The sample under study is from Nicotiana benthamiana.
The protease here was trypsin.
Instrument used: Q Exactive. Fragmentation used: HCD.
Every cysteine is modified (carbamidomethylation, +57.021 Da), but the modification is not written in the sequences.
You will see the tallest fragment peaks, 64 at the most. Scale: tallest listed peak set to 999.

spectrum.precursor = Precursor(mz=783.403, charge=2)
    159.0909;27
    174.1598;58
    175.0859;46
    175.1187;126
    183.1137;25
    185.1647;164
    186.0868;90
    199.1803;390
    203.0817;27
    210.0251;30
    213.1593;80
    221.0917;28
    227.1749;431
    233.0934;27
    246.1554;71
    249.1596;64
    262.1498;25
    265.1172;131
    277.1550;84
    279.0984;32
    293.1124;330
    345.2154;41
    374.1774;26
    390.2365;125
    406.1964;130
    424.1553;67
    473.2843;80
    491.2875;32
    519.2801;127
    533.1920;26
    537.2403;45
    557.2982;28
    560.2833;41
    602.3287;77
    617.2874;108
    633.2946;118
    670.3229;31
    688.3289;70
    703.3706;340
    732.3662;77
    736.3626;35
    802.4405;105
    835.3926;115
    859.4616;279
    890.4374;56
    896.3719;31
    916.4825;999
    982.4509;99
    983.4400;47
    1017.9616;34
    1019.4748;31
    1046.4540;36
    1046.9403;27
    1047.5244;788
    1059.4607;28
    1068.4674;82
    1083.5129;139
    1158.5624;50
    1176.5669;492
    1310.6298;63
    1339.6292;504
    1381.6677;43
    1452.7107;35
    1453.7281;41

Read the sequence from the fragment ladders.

Precursor: m/z 783.403; charge: 2+; neutral mass: 1564.791 Da.

We read the y series from the C-terminus, starting from water plus a proton (19.018):
y1 175.1187: +156.1009 = R
y2 246.1554: +71.0367 = A
y4 473.2843: +227.1289 = a gap that could be A + R, or L/I + N, or Q + V
y5 602.3287: +129.0444 = E
y6 703.3706: +101.0419 = T
y7 802.4405: +99.0699 = V
y8 859.4616: +57.0211 = G
y9 916.4825: +57.0209 = G
y10 1047.5244: +131.0419 = M
y11 1176.5669: +129.0425 = E
y12 1339.6292: +163.0623 = Y
y13 1452.7107: +113.0815 = L/I
Mass difference, last y ion to MH+: 113.09 = L/I

b series, N-terminal residue first, counted from a proton (1.007):
b2 227.1749: +226.1676 = tentatively L/I + L/I
b3 390.2365: +163.0616 = Y
b4 519.2801: +129.0436 = E

These steps get as far as LLYEMGGVTE[227.1289 Da]AR, leaving the gaps open. Any L could be I.

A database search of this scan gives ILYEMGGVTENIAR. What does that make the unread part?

227.1289 Da is NI, whose residues add up to 227.127.
Total: 1564.792 Da calculated, 1564.791 Da from the precursor.

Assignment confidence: 0.99
Peak labels: y1 175.1187; y2 246.1554; y4 473.2843; y5 602.3287; y6 703.3706; y7 802.4405; y8 859.4616; y9 916.4825; y10 1047.5244; y11 1176.5669; y12 1339.6292; y12²⁺ 670.3229; y13 1452.7107; b2 227.1749; b3 390.2365; b4 519.2801; y11-H2O 1158.5624; a2 199.1803; a4 491.2875; internal-LY-CO 249.1596; internal-YE-CO 265.1172; internal-LY 277.1550; internal-YE 293.1124; internal-LYE 406.1964; internal-YEM 424.1553; internal-LYEM 537.2403